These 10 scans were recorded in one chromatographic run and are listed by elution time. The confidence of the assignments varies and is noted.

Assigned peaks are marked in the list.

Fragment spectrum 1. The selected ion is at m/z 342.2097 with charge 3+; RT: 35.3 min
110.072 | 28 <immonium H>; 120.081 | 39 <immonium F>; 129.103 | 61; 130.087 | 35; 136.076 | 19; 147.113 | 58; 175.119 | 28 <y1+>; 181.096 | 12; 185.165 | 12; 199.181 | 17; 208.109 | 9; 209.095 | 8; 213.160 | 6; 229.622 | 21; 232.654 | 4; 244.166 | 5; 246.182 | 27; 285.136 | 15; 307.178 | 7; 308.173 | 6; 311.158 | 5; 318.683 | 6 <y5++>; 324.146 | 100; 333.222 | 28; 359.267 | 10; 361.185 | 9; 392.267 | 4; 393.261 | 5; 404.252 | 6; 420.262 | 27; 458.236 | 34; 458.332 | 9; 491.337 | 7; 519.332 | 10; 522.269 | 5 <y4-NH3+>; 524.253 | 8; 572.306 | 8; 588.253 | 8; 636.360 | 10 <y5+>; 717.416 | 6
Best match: FLKPHINR
Match probability: 0.30
Could also be: NREKHIVK via the M+1 peak (confidence 0.10); anything else (confidence 0.60)
The fragments do not clearly separate these candidates.

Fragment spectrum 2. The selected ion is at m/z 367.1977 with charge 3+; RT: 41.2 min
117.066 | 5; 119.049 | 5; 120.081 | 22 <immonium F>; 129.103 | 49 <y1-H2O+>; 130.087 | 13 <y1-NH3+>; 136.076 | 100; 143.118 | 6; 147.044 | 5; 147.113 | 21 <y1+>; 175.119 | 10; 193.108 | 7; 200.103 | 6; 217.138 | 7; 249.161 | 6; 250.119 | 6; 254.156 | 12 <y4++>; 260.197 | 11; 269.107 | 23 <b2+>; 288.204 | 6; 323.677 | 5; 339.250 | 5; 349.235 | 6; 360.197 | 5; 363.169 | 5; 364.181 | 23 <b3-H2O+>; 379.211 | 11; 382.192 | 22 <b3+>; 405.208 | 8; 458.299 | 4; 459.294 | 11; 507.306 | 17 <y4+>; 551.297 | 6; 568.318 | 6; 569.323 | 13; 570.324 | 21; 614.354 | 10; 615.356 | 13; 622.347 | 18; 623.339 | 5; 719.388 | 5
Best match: HMLPNGFRK
Match probability: 0.90

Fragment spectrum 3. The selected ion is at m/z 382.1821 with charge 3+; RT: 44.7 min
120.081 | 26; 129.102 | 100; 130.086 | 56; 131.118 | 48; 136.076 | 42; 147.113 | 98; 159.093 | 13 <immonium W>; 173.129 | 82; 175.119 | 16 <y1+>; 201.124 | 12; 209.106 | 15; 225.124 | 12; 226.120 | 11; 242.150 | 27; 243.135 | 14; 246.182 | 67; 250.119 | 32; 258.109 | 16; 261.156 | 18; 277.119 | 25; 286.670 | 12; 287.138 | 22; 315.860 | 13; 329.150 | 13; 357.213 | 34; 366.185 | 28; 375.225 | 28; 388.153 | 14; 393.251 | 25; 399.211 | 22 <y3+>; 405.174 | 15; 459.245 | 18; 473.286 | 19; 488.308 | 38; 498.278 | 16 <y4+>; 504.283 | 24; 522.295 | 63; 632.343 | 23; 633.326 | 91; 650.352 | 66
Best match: NGWGTMVSHR
Match probability: 0.90

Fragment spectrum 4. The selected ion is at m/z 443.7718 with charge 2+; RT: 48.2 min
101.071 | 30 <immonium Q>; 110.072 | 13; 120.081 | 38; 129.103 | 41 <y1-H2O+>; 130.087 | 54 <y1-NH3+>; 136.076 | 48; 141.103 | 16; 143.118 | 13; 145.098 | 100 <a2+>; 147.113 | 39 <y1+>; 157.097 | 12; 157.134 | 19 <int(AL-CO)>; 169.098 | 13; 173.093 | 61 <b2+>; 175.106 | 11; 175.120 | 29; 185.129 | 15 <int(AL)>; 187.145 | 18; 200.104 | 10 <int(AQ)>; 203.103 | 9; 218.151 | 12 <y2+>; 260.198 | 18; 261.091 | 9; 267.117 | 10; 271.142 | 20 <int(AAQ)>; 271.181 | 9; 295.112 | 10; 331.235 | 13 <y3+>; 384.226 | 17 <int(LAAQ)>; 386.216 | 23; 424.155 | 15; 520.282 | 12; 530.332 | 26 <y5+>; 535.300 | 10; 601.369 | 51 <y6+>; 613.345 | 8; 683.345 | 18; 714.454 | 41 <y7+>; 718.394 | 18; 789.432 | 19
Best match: TALAAQLAK
Match probability: 0.99

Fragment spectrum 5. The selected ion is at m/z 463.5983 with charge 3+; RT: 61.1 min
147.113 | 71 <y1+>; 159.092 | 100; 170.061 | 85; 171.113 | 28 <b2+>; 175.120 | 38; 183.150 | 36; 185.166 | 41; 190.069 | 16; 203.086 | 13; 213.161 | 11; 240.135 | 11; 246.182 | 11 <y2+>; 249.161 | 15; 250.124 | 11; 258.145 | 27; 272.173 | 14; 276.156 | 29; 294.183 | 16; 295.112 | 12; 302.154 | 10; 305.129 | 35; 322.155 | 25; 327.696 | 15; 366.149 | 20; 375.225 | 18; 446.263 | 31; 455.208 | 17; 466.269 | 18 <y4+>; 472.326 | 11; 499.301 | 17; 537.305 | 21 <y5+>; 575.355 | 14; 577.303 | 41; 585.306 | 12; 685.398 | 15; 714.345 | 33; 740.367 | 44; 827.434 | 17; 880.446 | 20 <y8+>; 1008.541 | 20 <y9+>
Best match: AVPLKEDVAGYVK
Match probability: 0.99
Probably mixed in: WYMAVEK [z=2] - y2+ 276.156, y3+ 375.225, y4+ 446.263, y5+ 577.303, y6+ 740.367

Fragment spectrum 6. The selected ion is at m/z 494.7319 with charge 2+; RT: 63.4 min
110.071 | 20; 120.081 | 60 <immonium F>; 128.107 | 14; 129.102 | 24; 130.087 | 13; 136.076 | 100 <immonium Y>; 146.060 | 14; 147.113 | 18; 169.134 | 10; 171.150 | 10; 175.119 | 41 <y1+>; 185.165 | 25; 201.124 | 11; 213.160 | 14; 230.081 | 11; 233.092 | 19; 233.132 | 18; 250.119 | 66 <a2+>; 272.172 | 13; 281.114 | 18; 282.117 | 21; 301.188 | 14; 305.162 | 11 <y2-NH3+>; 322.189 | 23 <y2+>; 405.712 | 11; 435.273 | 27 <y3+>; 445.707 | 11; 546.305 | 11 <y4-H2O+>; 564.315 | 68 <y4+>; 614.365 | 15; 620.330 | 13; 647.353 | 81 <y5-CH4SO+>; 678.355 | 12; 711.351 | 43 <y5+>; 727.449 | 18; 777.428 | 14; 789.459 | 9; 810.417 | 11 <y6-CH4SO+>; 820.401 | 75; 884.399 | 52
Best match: NYM[+15.9949]ELFR
Match probability: 0.99

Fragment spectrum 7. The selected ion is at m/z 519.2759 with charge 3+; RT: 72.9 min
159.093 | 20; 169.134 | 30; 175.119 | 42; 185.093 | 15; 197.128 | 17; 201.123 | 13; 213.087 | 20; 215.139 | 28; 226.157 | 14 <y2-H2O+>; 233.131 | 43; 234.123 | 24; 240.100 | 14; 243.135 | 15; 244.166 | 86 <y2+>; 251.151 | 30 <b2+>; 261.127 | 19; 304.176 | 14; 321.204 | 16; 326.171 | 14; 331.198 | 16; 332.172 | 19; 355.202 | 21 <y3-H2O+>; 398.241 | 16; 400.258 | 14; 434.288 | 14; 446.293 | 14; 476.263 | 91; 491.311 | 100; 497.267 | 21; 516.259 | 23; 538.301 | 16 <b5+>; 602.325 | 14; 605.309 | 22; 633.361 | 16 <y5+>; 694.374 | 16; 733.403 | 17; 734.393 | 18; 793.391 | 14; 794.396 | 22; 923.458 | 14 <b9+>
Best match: IHTVSVDGNLFEPK
Match probability: 0.90

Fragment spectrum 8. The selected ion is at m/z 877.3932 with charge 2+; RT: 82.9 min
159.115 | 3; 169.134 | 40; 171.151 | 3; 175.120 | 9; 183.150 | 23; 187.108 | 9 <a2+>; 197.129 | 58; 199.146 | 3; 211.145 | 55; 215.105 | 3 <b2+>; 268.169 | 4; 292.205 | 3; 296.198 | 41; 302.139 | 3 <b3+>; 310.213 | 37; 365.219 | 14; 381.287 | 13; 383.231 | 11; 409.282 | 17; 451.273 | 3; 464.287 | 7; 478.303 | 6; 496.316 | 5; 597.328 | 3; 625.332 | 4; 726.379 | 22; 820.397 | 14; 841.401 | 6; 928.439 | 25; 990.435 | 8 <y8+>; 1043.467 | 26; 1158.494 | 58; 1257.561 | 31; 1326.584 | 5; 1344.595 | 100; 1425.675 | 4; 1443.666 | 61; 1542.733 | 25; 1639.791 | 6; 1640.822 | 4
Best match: DVSFTDVGTYQC[+57.0215]YAK
Match probability: 0.60
Could also be: anything else (confidence 0.40)
Probably mixed in: IPVVSVDDSDTSSYIR [z=2] - y1+ 175.120, b2+ 211.145, b3+ 310.213, b4+ 409.282, b5+ 496.316, y5+ 625.332, y6+ 726.379, y7+ 841.401, y8+ 928.439, y9+ 1043.467, y10+ 1158.494, y11+ 1257.561, y12+ 1344.595, y13+ 1443.666, y14+ 1542.733, y15+ 1639.791

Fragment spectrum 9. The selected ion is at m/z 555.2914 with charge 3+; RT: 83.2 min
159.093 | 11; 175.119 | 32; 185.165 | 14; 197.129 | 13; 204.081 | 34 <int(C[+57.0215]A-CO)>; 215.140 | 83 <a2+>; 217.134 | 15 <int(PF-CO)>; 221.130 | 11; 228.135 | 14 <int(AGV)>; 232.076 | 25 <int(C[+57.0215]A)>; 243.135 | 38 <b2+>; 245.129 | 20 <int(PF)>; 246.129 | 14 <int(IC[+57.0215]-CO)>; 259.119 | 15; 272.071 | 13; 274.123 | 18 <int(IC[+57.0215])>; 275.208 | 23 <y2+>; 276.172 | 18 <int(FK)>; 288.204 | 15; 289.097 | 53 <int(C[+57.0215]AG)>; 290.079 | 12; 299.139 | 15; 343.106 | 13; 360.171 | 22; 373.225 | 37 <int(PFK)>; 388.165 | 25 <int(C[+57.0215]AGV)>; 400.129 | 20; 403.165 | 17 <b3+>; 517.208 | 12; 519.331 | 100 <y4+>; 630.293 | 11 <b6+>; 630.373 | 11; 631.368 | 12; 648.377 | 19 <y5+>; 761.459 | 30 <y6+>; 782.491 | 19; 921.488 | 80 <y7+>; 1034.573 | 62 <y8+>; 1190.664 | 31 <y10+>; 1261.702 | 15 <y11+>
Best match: IEC[+57.0215]AGVIC[+57.0215]LEPFKK
Match probability: 0.99

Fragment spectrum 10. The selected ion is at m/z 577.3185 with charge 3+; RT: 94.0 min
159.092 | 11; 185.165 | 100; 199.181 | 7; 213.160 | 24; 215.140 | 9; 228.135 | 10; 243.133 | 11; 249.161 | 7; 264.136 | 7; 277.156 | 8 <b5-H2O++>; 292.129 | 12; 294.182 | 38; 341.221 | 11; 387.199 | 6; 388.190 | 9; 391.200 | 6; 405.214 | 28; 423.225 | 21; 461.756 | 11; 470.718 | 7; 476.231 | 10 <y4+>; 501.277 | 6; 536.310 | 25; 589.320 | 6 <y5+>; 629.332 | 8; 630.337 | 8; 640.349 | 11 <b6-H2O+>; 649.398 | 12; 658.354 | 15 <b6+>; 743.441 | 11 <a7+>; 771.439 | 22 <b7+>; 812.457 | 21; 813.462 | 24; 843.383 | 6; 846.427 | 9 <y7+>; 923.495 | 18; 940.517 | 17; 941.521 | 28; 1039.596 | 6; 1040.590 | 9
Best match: RELTASLLEQLAEEK
Match probability: 0.90
Probably mixed in: IVQYIIEFK [z=2] - b2+ 213.160, y2+ 294.182, b3+ 341.221, y3+ 423.225, y4+ 536.310, y5+ 649.398, y6+ 812.457, y7+ 940.517

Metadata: Derived from Bombyx mori. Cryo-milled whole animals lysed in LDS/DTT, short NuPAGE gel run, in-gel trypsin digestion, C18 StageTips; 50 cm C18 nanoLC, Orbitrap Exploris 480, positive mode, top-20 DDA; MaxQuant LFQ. Sample conditions: material: whole animal; time: pupa, day 3 post-pupation; stage: pupa. The sample was digested using trypsin. Fragmentation by HCD; spectra measured on Orbitrap Exploris 480.